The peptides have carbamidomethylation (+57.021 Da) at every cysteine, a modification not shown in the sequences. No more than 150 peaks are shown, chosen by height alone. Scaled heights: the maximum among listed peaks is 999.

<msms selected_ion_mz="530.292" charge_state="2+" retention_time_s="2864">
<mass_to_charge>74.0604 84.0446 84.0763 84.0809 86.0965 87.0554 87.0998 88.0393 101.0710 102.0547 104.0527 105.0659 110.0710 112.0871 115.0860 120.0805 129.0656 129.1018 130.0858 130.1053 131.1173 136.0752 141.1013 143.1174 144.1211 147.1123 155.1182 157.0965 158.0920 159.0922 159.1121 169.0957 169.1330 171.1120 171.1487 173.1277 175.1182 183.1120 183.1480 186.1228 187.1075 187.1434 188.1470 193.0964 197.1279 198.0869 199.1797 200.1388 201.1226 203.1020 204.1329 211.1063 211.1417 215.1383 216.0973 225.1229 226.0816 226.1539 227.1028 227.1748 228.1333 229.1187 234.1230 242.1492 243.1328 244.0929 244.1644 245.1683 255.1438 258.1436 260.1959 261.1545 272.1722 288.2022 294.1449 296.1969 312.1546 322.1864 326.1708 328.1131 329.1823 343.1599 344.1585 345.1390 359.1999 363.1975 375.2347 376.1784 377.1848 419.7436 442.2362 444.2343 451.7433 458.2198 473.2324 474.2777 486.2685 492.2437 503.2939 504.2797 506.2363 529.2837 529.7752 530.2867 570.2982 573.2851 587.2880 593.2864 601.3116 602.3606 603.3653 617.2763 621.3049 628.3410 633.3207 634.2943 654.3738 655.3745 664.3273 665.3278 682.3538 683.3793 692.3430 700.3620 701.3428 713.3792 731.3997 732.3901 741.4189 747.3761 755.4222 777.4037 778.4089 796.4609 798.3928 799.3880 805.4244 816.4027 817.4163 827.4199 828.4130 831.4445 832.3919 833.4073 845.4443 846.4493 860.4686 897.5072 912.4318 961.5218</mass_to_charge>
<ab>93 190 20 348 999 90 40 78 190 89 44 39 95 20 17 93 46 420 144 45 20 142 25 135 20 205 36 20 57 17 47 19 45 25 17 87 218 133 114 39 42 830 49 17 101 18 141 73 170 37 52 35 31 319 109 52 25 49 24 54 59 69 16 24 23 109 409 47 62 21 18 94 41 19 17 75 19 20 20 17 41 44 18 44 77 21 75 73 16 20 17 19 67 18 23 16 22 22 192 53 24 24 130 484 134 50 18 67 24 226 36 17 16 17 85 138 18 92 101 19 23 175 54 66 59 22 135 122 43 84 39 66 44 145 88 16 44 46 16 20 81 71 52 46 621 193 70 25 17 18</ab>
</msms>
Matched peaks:
74.0604: a1
84.0446: immonium E-H2O
86.0965: immonium L/I
87.0554: immonium N
87.0998: immonium L/I M+1
101.0710: immonium Q
102.0547: immonium E
112.0871: immonium R-NH3
158.0920: y1-NH3
175.1182: y1
187.1434: a2
188.1470: a2 M+1
197.1279: b2-H2O
215.1383: b2
288.2022: y2
312.1546: b3-NH3
329.1823: b3
343.1599: int NEV
375.2347: y3
458.2198: b4
486.2685: y4-NH3
503.2939: y4
602.3606: y5
603.3653: y5 M+1
731.3997: y6
828.4130: y7-NH3
845.4443: y7
846.4493: y7 M+1
Best match: TLNEVQSLR (0.99)
Backbone bonds with an ion: 7 of 8 | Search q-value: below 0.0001 | Source protein: BAIAP3 (MEDL_2765, A0A8S3PVJ2) | Location: 301-309 | Species: Mytilus edulis | Precursor neutral mass: 1058.569 Da | Order taken from the database: T1-L2

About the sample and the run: The sample was sourced from Mytilus edulis. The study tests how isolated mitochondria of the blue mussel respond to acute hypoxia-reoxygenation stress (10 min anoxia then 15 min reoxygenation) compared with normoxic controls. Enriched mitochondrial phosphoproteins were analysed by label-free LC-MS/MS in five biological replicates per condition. Sample details: material: digestive gland mitochondria; extract: phosphoprotein enrichment; treatment: normoxic control. The digesting enzyme was trypsin. The instrument used was Q Exactive.